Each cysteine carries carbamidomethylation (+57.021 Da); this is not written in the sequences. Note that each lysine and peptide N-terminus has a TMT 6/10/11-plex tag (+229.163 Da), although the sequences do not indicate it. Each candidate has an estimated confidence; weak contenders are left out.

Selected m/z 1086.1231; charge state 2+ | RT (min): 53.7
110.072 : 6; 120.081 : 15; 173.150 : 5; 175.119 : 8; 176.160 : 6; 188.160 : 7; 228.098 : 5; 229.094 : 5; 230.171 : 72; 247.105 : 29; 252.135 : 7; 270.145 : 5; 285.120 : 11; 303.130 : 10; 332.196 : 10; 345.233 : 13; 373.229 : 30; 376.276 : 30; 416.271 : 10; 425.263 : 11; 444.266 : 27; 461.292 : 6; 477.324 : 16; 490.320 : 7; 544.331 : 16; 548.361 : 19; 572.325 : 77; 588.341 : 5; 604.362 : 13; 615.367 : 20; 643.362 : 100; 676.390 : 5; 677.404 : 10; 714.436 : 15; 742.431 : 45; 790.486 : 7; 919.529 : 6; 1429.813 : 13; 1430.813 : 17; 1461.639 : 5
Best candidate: E[+14.0157]AQAVPATLQELEATK
Match confidence: 90%
Runners-up: -
Precursor error: +3.0 ppm; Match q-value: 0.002; From protein: Plectin (Plec, Q9QXS1); Species: Mus musculus; Precursor neutral mass: 2170.232 Da
Peak assignments: intact tag (230.171), int. PAT-H2O (252.135), int. PAT (270.145), a1 (345.233), b1 (373.229), y1 (376.276), a2 (416.271), b2 (444.266), y2 (477.324), a3 (544.331), y3 (548.361), b3 (572.325), a4 (615.367), b4 (643.362), y4 (677.404), a5 (714.436), b5 (742.431), y5 (790.486), y6 (919.529), y11 (1429.813), y11 isotope (1430.813)

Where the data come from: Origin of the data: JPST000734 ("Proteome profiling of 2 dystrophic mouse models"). This one is from Mus musculus. Experimental condition: strain: C57BL/6 background; material: tibialis anterior muscle; health: mixed: healthy and Duchenne muscular dystrophy models; time: 16 weeks of age; multiplexed genotypes: wild type, mdx, mdx52 (3 mice each); fraction: IEF fraction 59. Enzymatic digestion was performed using trypsin. Measured on Q Exactive (HCD).